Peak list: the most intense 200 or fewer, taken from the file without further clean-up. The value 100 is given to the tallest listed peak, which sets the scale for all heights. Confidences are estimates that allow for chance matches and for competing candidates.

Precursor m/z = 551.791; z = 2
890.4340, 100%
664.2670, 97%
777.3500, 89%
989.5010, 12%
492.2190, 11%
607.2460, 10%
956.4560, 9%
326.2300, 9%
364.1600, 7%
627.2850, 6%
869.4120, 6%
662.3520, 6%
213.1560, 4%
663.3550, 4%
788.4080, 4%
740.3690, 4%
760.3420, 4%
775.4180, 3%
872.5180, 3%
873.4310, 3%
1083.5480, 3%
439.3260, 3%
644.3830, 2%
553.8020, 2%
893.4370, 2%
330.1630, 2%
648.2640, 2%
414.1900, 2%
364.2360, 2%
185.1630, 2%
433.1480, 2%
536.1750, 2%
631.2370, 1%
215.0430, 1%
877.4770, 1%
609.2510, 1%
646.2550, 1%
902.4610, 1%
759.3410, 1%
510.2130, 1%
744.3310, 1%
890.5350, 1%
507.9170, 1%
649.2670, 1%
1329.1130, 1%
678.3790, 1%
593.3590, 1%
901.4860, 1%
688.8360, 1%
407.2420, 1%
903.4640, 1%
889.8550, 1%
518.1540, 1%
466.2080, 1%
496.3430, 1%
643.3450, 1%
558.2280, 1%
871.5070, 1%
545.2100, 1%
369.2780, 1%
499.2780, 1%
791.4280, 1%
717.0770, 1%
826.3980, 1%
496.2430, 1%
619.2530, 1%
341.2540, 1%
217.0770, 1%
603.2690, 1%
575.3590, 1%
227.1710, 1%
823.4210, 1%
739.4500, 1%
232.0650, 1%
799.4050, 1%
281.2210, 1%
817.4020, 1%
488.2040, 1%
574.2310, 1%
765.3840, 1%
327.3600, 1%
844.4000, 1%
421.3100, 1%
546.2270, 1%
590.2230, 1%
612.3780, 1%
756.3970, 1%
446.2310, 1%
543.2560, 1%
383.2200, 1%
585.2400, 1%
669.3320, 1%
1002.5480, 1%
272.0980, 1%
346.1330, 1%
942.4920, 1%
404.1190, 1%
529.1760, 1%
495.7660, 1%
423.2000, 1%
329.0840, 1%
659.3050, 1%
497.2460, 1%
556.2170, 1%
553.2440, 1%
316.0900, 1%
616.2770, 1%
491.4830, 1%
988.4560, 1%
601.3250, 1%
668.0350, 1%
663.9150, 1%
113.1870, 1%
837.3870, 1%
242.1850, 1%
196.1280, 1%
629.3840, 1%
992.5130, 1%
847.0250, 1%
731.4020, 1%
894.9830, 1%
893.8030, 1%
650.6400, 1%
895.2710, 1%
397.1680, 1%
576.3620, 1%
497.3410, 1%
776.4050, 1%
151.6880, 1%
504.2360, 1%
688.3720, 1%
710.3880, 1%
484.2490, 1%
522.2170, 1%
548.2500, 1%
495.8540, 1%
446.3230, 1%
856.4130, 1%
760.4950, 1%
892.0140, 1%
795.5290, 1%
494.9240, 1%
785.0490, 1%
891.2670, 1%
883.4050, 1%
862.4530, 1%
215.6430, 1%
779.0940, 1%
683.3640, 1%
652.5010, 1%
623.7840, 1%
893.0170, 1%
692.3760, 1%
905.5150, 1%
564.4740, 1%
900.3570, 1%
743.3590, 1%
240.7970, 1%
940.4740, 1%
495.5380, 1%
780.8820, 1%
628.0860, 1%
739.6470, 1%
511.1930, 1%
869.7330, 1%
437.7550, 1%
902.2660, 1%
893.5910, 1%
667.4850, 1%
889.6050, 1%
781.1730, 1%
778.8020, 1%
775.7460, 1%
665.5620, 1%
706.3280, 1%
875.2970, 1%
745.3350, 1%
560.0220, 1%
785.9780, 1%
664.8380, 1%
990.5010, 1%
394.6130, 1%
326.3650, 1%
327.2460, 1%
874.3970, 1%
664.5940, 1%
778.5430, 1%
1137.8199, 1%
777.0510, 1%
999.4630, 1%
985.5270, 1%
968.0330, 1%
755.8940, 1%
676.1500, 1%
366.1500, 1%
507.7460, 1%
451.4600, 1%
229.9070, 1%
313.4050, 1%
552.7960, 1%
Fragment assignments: 364.1600 y3 +C[+57.0215]GK | 492.2190 y5 +GA | 607.2460 y6 +D | 664.2670 y7 +G | 777.3500 y8 +L | 890.4340 y9 +L | 989.5010 y10 +V | 213.1560 b2 +LV | 439.3260 b4 +LL | 496.3430 b5 +G | 590.2230 y6-NH3 | 646.2550 y7-H2O | 759.3410 y8-H2O | 421.3100 b4-H2O | 593.3590 b6-H2O | 185.1630 a2 | 404.1190 internal DGAC[+57.0215] | 990.5010 y10+i
Peptide matches: {"LVLLGDGAC[+57.0215]GK": "50%", "LVIIGDGAC[+57.0215]GK": "50%"}
These differ only by I and L, which have the same mass.
Precursor neutral mass: 1101.567 Da

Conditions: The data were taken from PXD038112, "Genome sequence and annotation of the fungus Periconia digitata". organism=Periconia digitata. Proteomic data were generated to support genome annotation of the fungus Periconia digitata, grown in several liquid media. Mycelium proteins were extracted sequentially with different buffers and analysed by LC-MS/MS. Protease: trypsin. Instrument = timsTOF Pro.